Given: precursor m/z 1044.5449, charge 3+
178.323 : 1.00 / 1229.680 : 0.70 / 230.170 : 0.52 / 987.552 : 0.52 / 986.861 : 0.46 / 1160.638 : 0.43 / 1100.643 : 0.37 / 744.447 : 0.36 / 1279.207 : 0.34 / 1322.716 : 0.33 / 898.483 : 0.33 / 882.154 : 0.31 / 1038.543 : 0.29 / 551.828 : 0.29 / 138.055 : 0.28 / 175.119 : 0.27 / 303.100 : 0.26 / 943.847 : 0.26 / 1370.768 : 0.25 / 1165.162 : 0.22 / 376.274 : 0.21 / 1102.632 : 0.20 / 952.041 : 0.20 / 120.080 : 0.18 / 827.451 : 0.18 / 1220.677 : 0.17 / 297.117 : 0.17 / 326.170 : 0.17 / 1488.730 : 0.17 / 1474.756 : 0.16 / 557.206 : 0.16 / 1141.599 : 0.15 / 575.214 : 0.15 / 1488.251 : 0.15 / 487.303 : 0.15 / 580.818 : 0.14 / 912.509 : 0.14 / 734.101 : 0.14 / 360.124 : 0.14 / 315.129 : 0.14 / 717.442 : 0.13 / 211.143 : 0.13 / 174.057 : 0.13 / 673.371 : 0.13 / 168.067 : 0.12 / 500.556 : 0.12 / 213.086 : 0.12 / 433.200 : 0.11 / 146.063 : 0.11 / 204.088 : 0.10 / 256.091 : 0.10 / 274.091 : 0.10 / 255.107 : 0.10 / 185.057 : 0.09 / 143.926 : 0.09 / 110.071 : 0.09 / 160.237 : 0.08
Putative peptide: (ac)-MEGQSVEELLAK(tmt)AEQDEAEK(tmt)LQR 99%
PTMs: acetylation on the N-terminus, a TMT 6/10/11-plex tag on K12 and a TMT 6/10/11-plex tag on K20 | Mass error: -3.0 ppm | Observed mass: 3130.613 Da | Order taken from the database: K12-A13, Q15-D16, A18-Q22
Fragment ions: y1 +R at 175.119, y6++ at 487.303, y7 +E at 1102.632, y7++ at 551.828, y9++ +QD at 673.371, y10 +E at 1474.756, y12++ +K(tmt)A at 952.041, y13++ +A at 987.552, y15++ +LL at 1100.643, y16++ +E at 1165.162, y17++ +E at 1229.680, y18++ +V at 1279.207, y19++ +S at 1322.716, y21+++ +GQ at 943.847, y22+++ +E at 986.861, b1 +(ac)-M at 174.057, b2 +E at 303.100, b3 +G at 360.124, b5 +QS at 575.214, y17-H2O++ at 1220.677, b5-H2O at 557.206, a1 at 146.063, prec-H2O+++ at 1038.543, EGQ-H2O internal at 297.117, EGQ internal at 315.129, whole tag at 230.170

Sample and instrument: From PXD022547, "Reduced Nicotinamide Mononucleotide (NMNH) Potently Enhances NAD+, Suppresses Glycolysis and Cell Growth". The sample originates from Homo sapiens. The sample: material: cultured cells. Protein digestion was performed with trypsin. The instrument in this experiment was Orbitrap Fusion Lumos; ions were fragmented by HCD.